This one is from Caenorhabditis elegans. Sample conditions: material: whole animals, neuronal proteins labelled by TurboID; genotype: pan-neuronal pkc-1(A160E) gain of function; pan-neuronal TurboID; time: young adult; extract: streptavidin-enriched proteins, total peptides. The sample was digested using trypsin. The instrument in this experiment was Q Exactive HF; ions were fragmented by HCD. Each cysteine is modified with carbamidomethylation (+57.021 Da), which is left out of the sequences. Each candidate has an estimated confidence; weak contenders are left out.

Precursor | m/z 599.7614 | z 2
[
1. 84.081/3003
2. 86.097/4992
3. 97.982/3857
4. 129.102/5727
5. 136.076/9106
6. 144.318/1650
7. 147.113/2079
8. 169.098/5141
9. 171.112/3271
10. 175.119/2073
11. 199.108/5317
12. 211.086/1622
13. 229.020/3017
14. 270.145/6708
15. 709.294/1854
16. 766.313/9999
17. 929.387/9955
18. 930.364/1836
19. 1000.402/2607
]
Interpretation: TPAYGSMDNSR (prob. 0.99)
Modified residues: none
Elemental formula: C48H75N15O19S
Monoisotopic mass: 1197.5084 Da
Mass error: -0.2 ppm
Intensity explained: 67%
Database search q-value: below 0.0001
Neutral mass: 1197.508 Da
Order taken from the database: T1-P2, S6-S10
Peak identities:
[
1. 84.081/3003 "?"
2. 86.097/4992 "?"
3. 97.982/3857 "?"
4. 129.102/5727 "?"
5. 136.076/9106 "Imm-Y"
6. 144.318/1650 "?"
7. 147.113/2079 "?"
8. 169.098/5141 "internal-PA"
9. 171.112/3271 "a2"
10. 175.119/2073 "y1"
11. 199.108/5317 "b2"
12. 211.086/1622 "?"
13. 229.020/3017 "?"
14. 270.145/6708 "b3"
15. 709.294/1854 "y6"
16. 766.313/9999 "y7"
17. 929.387/9955 "y8"
18. 930.364/1836 "?"
19. 1000.402/2607 "y9"
]